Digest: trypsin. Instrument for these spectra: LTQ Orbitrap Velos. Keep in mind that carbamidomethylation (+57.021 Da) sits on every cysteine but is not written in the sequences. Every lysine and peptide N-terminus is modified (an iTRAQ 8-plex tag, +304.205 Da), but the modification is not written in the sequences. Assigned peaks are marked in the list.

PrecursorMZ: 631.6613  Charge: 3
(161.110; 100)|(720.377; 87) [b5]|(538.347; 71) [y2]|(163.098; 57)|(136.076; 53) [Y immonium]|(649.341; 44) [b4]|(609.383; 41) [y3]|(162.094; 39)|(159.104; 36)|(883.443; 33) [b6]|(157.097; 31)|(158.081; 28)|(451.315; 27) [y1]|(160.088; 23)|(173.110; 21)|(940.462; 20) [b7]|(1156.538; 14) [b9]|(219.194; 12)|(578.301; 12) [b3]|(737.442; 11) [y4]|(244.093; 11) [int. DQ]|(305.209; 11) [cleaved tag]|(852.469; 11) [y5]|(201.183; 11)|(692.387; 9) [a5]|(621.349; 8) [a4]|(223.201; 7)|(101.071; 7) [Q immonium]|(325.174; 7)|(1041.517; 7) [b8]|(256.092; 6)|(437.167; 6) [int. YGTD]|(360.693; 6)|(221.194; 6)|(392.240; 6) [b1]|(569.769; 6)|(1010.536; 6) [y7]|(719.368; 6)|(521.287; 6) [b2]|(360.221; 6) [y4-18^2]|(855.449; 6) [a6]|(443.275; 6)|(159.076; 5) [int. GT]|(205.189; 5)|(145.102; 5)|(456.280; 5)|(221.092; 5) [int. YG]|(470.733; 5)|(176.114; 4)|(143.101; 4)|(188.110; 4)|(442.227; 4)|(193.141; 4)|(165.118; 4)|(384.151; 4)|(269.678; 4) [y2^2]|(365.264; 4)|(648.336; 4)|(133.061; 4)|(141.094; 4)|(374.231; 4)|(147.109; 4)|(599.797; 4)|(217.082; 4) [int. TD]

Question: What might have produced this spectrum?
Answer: SEGAAYGTDQASK (confident, 99%)

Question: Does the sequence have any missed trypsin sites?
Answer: Zero.

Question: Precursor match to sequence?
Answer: Calculated m/z 631.6652 implies an error of -6.1 ppm.